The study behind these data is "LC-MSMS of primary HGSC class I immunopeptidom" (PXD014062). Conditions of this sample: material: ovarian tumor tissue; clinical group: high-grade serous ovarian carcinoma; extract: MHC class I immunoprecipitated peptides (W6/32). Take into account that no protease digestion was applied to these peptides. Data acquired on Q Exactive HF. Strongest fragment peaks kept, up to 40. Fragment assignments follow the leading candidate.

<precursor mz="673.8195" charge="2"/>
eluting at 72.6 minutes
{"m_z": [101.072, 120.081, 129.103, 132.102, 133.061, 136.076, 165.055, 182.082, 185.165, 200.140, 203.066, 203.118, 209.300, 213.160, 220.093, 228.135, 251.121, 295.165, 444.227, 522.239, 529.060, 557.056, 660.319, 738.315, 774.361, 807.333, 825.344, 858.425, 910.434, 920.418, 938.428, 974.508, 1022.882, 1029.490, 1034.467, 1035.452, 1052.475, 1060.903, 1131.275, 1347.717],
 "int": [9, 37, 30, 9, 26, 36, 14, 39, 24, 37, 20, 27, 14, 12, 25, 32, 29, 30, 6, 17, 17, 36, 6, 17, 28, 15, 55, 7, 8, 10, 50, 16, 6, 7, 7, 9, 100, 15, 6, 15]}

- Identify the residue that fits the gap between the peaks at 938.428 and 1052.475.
  Observed 114.047, residue mass 114.043, matched to asparagine (N).

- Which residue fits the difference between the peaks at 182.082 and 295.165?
  Measured gap 113.083 versus residue mass 113.084: a match to leucine or isoleucine (L/I).

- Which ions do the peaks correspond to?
    120.081 F immonium
  136.076 Y immonium
  182.082 y1
  200.140 int IN-28
  203.066 int DS
  228.135 int IN
  251.121 a2
  295.165 y2
  522.239 b4
  738.315 b6
  807.333 b7-18
  825.344 b7
  910.434 a8
  920.418 b8-18
  938.428 b8
  1034.467 b9-18
  1035.452 b9-17
  1052.475 b9

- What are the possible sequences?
  FMKDTDSINLY
Confidence: 99%
Other possibilities: -

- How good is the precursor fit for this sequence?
  The error is +1.5 ppm relative to the theoretical m/z of 673.8185.

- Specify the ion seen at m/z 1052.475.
  m/z 1052.475 = b9; the first 9 residues (FMKDTDSIN), charge 1+.

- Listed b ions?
  b4, b6, b7, b8 and b9.

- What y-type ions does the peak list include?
  y1 and y2.